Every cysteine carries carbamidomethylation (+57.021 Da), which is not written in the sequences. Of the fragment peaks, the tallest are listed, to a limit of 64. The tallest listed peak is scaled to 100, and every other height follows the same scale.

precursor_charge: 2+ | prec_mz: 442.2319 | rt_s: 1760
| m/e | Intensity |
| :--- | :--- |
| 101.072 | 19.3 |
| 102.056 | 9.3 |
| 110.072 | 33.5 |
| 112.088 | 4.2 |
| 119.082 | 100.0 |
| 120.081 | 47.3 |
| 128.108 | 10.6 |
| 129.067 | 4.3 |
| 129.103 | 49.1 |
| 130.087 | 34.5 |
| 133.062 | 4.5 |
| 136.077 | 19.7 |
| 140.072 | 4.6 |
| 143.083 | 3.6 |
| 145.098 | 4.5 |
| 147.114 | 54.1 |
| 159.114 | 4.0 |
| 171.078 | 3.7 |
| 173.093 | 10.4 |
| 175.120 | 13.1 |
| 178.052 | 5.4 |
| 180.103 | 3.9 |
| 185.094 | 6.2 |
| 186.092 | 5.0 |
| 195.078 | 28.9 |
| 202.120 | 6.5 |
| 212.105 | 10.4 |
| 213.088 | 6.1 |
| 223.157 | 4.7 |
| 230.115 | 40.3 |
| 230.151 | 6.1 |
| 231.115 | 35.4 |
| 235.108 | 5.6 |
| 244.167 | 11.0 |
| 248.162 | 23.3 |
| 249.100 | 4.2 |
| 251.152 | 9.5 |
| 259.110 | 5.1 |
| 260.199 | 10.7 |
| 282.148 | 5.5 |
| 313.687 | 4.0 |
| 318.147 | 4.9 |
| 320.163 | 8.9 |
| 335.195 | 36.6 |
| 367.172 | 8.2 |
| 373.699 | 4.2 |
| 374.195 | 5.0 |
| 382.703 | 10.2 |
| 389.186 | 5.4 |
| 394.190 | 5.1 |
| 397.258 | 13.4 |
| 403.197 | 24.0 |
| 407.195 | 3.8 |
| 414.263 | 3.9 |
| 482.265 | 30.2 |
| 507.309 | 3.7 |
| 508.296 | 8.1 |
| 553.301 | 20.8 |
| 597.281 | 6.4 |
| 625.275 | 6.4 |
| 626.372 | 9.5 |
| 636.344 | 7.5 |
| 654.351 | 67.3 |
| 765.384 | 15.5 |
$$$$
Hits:
#1 TQTAFSTK 99%
Modified residues: none
Molecular formula: C38H62N10O14
Calculated mass: 882.4447 Da
Precursor mass error: +5.1 ppm
Matched intensity: 53%
Cleavages seen: 6 of 7
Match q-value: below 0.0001
From protein: 30K protein 14 (119628327, H9B447)
Location: 190-197
Residues the ladder does not order: T1-Q2
Fragment matches: 101.07 [imm Q], 120.08 [imm F], 129.10 [y1-H2O+], 130.09 [y1-NH3+], 145.10 [int TA-CO], 147.11 [y1+], 173.09 [int TA], 202.12 [a2+], 212.11 [b2-H2O+], 213.09 [b2-NH3+], 230.12 [b2+], 230.15 [y2-H2O+], 235.11 [int FS], 248.16 [y2+], 320.16 [int TAF], 335.20 [y3+], 382.70 [y7-H2O++], 407.20 [int TAFS], 482.27 [y4+], 553.30 [y5+], 636.34 [y6-H2O+], 654.35 [y6+], 765.38 [y7-NH3+]

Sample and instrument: Source organism: Bombyx mori. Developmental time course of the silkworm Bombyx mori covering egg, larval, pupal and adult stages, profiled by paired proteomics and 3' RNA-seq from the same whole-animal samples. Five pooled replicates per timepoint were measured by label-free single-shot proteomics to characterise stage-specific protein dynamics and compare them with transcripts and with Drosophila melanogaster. Sample details: material: whole animal; time: egg, freshly laid (white); stage: egg. The protease used was trypsin. Spectra from Orbitrap Exploris 480, fragmentation method HCD.